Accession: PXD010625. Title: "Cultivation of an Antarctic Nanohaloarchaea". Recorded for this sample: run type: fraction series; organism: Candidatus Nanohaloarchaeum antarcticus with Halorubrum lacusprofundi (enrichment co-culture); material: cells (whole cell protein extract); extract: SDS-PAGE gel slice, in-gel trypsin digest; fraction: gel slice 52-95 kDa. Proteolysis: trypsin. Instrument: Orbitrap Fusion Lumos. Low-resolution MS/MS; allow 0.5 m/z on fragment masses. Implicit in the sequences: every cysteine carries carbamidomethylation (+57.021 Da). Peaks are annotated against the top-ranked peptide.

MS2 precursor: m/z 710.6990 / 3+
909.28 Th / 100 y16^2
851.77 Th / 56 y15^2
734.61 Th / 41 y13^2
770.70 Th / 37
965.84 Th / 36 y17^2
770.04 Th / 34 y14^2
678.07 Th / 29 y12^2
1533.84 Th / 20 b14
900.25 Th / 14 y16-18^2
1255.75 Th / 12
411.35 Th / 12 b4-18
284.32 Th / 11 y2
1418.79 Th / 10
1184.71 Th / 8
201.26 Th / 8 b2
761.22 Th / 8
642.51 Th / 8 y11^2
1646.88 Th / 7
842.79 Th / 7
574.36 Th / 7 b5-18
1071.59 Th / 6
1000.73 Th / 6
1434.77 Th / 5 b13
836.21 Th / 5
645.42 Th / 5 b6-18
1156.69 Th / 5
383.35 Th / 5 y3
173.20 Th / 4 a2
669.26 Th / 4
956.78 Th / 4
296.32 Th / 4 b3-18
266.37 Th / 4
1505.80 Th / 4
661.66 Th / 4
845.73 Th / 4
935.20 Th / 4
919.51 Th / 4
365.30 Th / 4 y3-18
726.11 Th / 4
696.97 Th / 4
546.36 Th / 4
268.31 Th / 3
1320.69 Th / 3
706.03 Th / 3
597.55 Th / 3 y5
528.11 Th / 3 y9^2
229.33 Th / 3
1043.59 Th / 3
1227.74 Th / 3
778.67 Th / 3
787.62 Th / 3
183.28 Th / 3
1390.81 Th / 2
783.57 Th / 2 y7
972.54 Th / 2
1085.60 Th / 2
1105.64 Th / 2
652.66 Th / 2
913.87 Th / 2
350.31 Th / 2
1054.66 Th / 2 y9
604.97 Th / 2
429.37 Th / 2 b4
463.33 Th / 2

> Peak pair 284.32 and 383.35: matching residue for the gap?
The two peaks differ by 99.03; this matches valine (V), residue mass 99.07.

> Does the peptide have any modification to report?
Modifications to report: none.

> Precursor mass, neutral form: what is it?
The value is 2129.075 Da, the product of (m/z − 1.00728) and 3.

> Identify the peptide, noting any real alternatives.
EAIDYALANDRDSVTLVHK
Confidence: 0.99

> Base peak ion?
The annotation at m/z 909.28 is y16^2, which stands for the last 16 residues (DYALANDRDSVTLVHK), charge 2+.